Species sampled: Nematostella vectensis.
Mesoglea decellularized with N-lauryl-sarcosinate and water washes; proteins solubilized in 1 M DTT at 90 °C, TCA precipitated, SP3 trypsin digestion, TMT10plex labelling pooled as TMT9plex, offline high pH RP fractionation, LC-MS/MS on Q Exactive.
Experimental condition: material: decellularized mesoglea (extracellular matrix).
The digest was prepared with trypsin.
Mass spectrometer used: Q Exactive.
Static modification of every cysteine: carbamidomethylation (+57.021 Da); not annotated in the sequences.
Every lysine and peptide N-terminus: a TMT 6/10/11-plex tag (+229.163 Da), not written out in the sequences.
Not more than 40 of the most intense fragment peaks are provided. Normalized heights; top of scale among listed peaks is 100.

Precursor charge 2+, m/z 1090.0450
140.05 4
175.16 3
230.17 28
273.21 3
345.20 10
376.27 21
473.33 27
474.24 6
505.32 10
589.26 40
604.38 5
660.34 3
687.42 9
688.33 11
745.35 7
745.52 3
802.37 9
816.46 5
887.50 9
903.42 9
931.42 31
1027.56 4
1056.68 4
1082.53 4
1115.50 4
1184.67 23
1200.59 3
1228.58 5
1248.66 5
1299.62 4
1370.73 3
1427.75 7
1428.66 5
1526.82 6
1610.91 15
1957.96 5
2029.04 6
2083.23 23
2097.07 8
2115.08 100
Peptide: DEDVGGEPSIAEM(ox)VEK
Reliability: firm
Mods: oxidation on M13; Monoisotopic mass: 2178.0768 Da; Precursor mass error: -0.6 ppm; Intensity explained: 57%; Species: Nematostella vectensis
Assignments: y1+ 376.27; y2+ 505.32; y3+ 604.38; y9+ 1248.66; b1+ 345.20; b2+ 474.24; b3+ 589.26; b4+ 688.33; b5+ 745.35; b6+ 802.37; b7+ 931.42; b9+ 1115.50; b10+ 1228.58; b11+ 1299.62; b12+ 1428.66; y4-CH4SO+ 687.42; y5-CH4SO+ 816.46; y6-CH4SO+ 887.50; y9-CH4SO+ 1184.67; y11-CH4SO+ 1370.73; y12-CH4SO+ 1427.75; y13-CH4SO+ 1526.82; a4+ 660.34; a7+ 903.42; a10+ 1200.59; cleaved tag 230.17